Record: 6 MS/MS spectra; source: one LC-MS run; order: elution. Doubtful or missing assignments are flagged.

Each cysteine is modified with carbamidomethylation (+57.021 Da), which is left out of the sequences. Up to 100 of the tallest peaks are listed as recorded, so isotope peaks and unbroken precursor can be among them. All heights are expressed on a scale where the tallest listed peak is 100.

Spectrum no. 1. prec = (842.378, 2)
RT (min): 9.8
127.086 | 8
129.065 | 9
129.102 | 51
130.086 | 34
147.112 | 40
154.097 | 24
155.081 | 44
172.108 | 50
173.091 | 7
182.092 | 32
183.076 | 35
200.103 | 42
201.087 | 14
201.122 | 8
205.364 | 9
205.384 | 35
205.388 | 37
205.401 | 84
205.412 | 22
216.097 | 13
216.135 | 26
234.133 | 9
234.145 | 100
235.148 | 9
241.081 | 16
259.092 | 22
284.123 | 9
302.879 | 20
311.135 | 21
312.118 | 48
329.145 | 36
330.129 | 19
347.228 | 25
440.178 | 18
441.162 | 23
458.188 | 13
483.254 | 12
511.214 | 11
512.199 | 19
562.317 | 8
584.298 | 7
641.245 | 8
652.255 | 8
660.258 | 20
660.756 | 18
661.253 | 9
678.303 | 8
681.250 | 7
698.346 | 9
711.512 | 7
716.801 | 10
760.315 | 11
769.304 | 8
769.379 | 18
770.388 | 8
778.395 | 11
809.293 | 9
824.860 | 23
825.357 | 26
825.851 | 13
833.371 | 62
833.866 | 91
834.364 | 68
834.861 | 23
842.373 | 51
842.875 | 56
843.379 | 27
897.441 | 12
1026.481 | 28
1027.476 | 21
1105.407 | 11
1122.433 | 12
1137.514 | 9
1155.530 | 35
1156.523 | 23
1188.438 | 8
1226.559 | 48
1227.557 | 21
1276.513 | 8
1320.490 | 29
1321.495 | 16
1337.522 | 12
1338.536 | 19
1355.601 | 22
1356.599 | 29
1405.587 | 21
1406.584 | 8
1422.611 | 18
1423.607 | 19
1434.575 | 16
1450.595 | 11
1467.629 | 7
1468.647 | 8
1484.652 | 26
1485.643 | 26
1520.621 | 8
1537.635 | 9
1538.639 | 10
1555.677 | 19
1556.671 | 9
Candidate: unidentified

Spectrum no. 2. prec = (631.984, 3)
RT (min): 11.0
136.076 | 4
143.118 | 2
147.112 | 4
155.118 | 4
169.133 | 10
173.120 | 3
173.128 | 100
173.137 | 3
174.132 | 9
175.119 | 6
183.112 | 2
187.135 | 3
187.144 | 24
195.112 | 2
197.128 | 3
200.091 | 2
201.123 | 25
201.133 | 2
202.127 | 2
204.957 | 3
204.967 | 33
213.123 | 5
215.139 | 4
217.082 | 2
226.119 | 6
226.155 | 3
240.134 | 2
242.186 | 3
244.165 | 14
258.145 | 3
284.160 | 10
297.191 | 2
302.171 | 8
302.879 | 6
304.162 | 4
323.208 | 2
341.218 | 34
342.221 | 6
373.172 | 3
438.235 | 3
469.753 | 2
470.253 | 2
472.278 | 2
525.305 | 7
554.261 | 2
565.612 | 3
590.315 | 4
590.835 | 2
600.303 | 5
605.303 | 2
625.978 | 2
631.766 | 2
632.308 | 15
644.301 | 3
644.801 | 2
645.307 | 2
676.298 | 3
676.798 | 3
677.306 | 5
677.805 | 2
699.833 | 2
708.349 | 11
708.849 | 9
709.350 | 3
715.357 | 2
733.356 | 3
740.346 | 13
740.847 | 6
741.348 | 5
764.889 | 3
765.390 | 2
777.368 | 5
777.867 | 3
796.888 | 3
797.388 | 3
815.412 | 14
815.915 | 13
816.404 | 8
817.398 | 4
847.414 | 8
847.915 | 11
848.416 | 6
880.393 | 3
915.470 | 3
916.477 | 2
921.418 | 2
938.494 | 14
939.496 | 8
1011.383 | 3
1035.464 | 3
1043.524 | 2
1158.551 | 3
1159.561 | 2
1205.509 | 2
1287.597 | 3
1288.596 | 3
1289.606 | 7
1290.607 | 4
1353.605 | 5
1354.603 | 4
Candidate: no peptide assigned

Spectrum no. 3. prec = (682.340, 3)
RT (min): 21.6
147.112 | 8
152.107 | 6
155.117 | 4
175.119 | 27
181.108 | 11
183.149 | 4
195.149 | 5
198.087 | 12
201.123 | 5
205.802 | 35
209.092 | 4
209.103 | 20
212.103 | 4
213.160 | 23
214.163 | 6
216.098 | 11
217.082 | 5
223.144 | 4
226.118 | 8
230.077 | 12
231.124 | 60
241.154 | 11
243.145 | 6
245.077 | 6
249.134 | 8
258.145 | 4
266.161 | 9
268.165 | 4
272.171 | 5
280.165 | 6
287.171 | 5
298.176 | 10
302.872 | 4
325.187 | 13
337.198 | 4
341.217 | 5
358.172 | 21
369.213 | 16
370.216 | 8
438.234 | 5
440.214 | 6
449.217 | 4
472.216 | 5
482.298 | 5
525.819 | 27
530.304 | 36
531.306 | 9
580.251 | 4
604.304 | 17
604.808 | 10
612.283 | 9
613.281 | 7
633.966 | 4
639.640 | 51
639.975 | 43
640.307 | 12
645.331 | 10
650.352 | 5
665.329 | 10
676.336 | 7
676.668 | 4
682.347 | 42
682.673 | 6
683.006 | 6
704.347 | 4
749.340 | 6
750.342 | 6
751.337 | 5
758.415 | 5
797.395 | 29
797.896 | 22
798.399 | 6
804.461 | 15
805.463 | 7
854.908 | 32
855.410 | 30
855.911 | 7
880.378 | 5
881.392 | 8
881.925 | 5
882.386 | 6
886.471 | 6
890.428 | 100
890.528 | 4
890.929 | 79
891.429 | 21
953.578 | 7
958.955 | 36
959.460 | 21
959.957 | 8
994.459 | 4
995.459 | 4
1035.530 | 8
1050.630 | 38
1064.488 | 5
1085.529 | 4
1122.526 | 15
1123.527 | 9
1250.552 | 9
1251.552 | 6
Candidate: KHADSVAELGEQIDNLQR, carrying a sodium ion in place of a proton (+21.982 Da) at an undetermined site (good, 90%)
Fragment assignments: 175.119 = y1 | 530.304 = y4 | 645.331 = y5 | 758.415 = y6 | 886.471 = y7 | 704.347 = y12++ | 797.395 = y14++ | 854.908 = y15++ | 890.428 = y16++ | 958.955 = y17++ | 639.640 = y17+++ | 266.161 = b2 | 337.198 = b3 | 249.134 = b2-NH3 | 676.336 = precursor-H2O+++ | 258.145 = int(SVA) | 531.306 = y4 M+1 | 639.975 = y17+++ M+1 | 640.307 = y17+++ M+2 | 676.668 = precursor-H2O+++ M+1 | 797.896 = y14++ M+1 | 798.399 = y14++ M+2 | 855.410 = y15++ M+1 | 855.911 = y15++ M+2 | 890.929 = y16++ M+1 | 891.429 = y16++ M+2 | 959.460 = y17++ M+1 | 959.957 = y17++ M+2

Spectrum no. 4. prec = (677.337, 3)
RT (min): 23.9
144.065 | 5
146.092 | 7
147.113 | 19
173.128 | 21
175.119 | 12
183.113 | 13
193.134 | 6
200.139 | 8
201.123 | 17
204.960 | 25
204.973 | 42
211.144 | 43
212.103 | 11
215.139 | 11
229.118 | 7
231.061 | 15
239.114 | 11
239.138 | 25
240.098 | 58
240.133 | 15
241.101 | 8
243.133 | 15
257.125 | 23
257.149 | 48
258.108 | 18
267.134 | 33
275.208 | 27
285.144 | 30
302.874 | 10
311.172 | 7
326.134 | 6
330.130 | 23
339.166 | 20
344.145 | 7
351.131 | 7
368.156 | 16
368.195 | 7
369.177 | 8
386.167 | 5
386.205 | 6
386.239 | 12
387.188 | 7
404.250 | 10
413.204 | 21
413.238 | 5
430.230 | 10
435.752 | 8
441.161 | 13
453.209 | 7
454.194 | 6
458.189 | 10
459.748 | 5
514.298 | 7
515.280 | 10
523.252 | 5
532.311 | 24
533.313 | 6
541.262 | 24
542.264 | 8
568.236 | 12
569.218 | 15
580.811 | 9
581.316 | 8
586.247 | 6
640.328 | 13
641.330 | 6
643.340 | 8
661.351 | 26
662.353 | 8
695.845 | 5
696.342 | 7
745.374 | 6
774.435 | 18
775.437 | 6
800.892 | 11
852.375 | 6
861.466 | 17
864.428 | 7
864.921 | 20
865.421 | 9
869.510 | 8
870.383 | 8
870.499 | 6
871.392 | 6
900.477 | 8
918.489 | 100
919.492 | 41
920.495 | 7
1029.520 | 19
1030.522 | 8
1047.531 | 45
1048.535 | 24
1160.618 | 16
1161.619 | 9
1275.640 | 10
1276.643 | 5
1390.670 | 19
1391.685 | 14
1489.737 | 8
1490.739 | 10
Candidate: (ac)-LEQQVDDLEGSLEQEKK (fair, 70%); another sequence or form (speculative, 30%)
Fragment assignments: 147.113 = y1 | 275.208 = y2 | 404.250 = y3 | 532.311 = y4 | 661.351 = y5 | 774.435 = y6 | 861.466 = y7 | 918.489 = y8 | 459.748 = y8++ | 1047.531 = y9 | 1160.618 = y10 | 580.811 = y10++ | 1275.640 = y11 | 1390.670 = y12 | 695.845 = y12++ | 1489.737 = y13 | 745.374 = y13++ | 285.144 = b2 | 413.204 = b3 | 541.262 = b4 | 640.328 = b5 | 870.383 = b7 | 386.239 = y3-H2O | 514.298 = y4-H2O | 515.280 = y4-NH3 | 643.340 = y5-H2O | 900.477 = y8-H2O | 1029.520 = y9-H2O | 800.892 = y14-NH3++ | 864.428 = y15-H2O++ | 864.921 = y15-NH3++ | 267.134 = b2-H2O | 523.252 = b4-H2O | 852.375 = b7-H2O | 257.149 = a2 | 173.128 = int(SL-CO) | 183.113 = int(SL-H2O) | 201.123 = int(SL) | 215.139 = int(LE-CO) | 229.118 = int(DL) | 231.061 = int(DD) | 240.098 = int(EQ-H2O) | 243.133 = int(LE) | 257.125 = int(QQ) | 258.108 = int(EQ) | 330.130 = int(VDD) | 344.145 = int(DDL) | 368.156 = int(EQQ-H2O) | 368.195 = int(QEK-H2O) | 386.167 = int(EQQ) | 386.205 = int(QEK) | 387.188 = int(LEGS) | 458.189 = int(QVDD) | 241.101 = int(EQ-H2O) M+1 | 533.313 = y4 M+1 | 542.264 = b4 M+1 | 581.316 = y10++ M+1 | 641.330 = b5 M+1 | 662.353 = y5 M+1 | 696.342 = y12++ M+1 | 775.437 = y6 M+1 | 865.421 = y15-NH3++ M+1 | 871.392 = b7 M+1 | 919.492 = y8 M+1 | 920.495 = y8 M+2 | 1030.522 = y9-H2O M+1 | 1048.535 = y9 M+1 | 1161.619 = y10 M+1 | 1276.643 = y11 M+1 | 1391.685 = y12 M+1 | 1490.739 = y13 M+1

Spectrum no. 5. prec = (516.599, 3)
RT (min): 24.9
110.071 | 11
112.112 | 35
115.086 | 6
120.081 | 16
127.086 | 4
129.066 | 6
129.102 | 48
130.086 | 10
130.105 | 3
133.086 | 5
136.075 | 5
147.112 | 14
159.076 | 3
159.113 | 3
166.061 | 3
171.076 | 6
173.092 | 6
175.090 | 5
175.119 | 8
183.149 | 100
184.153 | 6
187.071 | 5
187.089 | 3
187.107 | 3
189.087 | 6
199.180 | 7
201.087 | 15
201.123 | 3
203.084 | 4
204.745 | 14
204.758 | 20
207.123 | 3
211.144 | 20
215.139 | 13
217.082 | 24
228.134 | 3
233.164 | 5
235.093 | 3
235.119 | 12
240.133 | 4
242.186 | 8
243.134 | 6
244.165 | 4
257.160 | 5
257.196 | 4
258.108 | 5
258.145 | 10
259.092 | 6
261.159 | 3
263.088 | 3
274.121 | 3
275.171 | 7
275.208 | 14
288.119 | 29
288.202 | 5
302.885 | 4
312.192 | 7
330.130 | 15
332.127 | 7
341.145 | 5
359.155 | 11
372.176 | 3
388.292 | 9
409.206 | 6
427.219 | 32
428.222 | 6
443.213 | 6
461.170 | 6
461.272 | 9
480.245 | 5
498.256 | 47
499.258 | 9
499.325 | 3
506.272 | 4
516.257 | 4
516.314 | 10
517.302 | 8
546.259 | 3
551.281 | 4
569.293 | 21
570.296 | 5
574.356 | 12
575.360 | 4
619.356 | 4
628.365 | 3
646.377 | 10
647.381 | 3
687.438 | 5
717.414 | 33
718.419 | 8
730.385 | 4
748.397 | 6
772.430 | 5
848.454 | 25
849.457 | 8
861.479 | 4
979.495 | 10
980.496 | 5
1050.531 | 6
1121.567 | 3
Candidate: (+26)-AITDAAMMAEELKK (good, 90%)
Monoisotopic mass: 1546.7735 Da | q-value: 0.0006
Fragment assignments: 147.112 = y1 | 275.208 = y2 | 388.292 = y3 | 646.377 = y5 | 717.414 = y6 | 848.454 = y7 | 979.495 = y8 | 1050.531 = y9 | 1121.567 = y10 | 211.144 = b2 | 312.192 = b3 | 427.219 = b4 | 498.256 = b5 | 569.293 = b6 | 129.102 = y1-H2O | 130.086 = y1-NH3 | 257.196 = y2-H2O | 499.325 = y4-H2O | 628.365 = y5-H2O | 409.206 = b4-H2O | 480.245 = b5-H2O | 551.281 = b6-H2O | 183.149 = a2 | 159.076 = int(DA-CO) | 173.092 = int(AE-CO) | 175.090 = int(AM-CO) | 187.071 = int(DA) | 189.087 = int(TD-CO) | 201.087 = int(AE) | 203.084 = int(AM) | 215.139 = int(IT) | 217.082 = int(TD) | 235.093 = int(MM-CO) | 242.186 = int(LK) | 243.134 = int(EL) | 258.108 = int(DAA) | 259.092 = int(EE) | 263.088 = int(MM) | 274.121 = int(AAM) | 288.119 = int(TDA) | 330.130 = int(AEE) | 332.127 = int(MAE) | 359.155 = int(TDAA) | 372.176 = int(EEL) | 443.213 = int(AEEL) | 461.170 = int(MAEE) | 130.105 = y1-H2O M+1 | 184.153 = a2 M+1 | 428.222 = b4 M+1 | 499.258 = b5 M+1 | 570.296 = b6 M+1 | 647.381 = y5 M+1 | 718.419 = y6 M+1 | 849.457 = y7 M+1 | 980.496 = y8 M+1

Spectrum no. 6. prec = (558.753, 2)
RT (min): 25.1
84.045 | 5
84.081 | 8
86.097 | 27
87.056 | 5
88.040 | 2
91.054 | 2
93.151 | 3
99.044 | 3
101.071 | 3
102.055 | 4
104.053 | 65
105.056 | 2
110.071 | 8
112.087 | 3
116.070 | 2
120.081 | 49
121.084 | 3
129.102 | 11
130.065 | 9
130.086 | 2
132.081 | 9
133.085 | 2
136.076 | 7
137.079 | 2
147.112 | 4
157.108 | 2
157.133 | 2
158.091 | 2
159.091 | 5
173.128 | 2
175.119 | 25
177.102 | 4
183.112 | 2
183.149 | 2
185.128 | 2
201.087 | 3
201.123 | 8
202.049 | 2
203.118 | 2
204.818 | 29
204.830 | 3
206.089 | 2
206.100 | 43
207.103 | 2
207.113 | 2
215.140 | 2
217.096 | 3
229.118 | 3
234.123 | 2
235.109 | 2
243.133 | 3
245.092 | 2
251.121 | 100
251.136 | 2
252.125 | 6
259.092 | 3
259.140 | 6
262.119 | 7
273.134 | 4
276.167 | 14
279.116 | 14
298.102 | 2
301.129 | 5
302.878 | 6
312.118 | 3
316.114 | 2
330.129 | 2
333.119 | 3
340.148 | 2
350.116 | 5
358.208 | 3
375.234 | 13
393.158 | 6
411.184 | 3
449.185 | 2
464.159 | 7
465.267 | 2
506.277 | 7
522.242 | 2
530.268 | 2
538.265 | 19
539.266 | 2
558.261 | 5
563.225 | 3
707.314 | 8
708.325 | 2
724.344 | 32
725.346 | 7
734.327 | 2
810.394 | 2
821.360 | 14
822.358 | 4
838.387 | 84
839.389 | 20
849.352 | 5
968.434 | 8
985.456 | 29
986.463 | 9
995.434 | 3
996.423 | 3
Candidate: MFNWM(diox)VTR (tentative, 55%); MFNW(diox)MVTR (speculative, 30%)
The site of the modification is ambiguous.
Fragment assignments (first sequence): 175.119 = y1 | 276.167 = y2 | 375.234 = y3 | 538.265 = y4 | 724.344 = y5 | 838.387 = y6 | 985.456 = y7 | 279.116 = b2 | 393.158 = b3 | 157.108 = y1-H2O | 158.091 = y1-NH3 | 259.140 = y2-NH3 | 358.208 = y3-NH3 | 707.314 = y5-NH3 | 821.360 = y6-NH3 | 411.184 = y6-NH3++ | 968.434 = y7-NH3 | 251.121 = a2 | 173.128 = int(VT-CO) | 183.112 = int(VT-H2O) | 201.123 = int(VT) | 234.123 = int(FN-CO) | 262.119 = int(FN) | 273.134 = int(NW-CO) | 301.129 = int(NW) | 350.116 = int(WM(diox)) | 449.185 = int(WM(diox)V) | 464.159 = int(NWM(diox)) | 563.225 = int(NWM(diox)V) | 87.056 = immonium N | 104.053 = immonium M | 112.087 = immonium R-NH3 | 120.081 = immonium F | 159.091 = immonium W | 105.056 = immonium M M+1 | 121.084 = immonium F M+1 | 252.125 = a2 M+1 | 539.266 = y4 M+1 | 725.346 = y5 M+1 | 822.358 = y6-NH3 M+1 | 839.389 = y6 M+1 | 986.463 = y7 M+1

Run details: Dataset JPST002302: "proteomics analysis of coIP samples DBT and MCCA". The sample material stems from Mus musculus. Experimental condition: genotype: wild type; treatment: IgG control pull-down. Proteins were subjected to digestion with trypsin. Note that the data were acquired on Q Exactive with HCD fragmentation.